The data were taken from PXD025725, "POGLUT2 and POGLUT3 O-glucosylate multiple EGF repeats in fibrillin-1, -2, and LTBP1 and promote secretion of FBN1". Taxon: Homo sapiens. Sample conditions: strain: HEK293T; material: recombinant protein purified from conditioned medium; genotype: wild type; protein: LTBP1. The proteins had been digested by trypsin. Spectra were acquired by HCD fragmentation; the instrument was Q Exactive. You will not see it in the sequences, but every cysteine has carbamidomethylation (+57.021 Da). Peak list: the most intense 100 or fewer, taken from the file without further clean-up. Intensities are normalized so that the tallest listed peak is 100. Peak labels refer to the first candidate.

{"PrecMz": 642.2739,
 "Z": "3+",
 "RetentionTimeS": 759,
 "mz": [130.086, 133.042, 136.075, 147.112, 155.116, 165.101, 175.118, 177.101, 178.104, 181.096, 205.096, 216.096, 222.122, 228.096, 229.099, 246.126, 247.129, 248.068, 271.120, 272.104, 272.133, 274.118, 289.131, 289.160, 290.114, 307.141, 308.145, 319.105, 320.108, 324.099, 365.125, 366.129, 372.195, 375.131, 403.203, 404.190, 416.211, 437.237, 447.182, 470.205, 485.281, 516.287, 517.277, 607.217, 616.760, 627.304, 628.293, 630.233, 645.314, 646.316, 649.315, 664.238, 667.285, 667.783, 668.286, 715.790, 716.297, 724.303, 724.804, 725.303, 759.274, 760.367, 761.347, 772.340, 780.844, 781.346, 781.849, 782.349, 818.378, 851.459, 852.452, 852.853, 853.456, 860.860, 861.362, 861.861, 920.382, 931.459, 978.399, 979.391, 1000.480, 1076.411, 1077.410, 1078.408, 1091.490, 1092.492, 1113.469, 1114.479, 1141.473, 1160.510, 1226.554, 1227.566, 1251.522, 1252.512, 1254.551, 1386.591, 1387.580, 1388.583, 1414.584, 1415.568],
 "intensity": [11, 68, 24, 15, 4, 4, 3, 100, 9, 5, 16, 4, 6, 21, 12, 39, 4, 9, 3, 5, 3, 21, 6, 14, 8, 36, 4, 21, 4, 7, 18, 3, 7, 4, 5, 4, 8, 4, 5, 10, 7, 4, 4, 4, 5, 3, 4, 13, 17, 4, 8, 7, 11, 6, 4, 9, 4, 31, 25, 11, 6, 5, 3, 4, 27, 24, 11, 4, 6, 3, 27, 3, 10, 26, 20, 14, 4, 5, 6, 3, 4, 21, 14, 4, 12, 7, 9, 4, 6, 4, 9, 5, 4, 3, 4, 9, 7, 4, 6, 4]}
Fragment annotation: y1-17 = 130.086, imm. C(cam) = 133.042, imm. Y = 136.075, y1 = 147.112, a2 = 177.101, a2+i = 178.104, b2 = 205.096, internal NT = 216.096, internal CL-28 = 246.126, internal CL-28+i = 247.129, internal CL = 274.118, y2-18 = 289.131, y2-17 = 290.114, y2 = 307.141, y2+i = 308.145, internal CY = 324.099, b3 = 365.125, b3+i = 366.129, internal NTR = 372.195, internal PGYE = 447.182, y3 = 470.205, internal LNTR = 485.281, internal PGYEC = 607.217, y9^2 = 616.760, y4 = 630.233, y10^2 = 667.285, y10^2+i = 667.783, y10^2+2i = 668.286, y11-17^2 = 715.790, y11-17^2+i = 716.297, y11^2 = 724.303, y11^2+i = 724.804, y11^2+2i = 725.303, y5 = 759.274, y12-17^2 = 772.340, y12^2 = 780.844, y12^2+i = 781.346, y12^2+2i = 781.849, y12^2+3i = 782.349, y13^2 = 860.860, y13^2+i = 861.362, y13^2+2i = 861.861, y8 = 1076.411, y8+i = 1077.410, y8+2i = 1078.408
Best candidate: GFCLNTRPGYECYCK (prob. 99%)
Modified residues: only the fixed ones | Mass error: -3.5 ppm | Taxon: Homo sapiens | Neutral mass: 1923.800 Da | Residues the ladder does not order: G1-F2, P8-Y10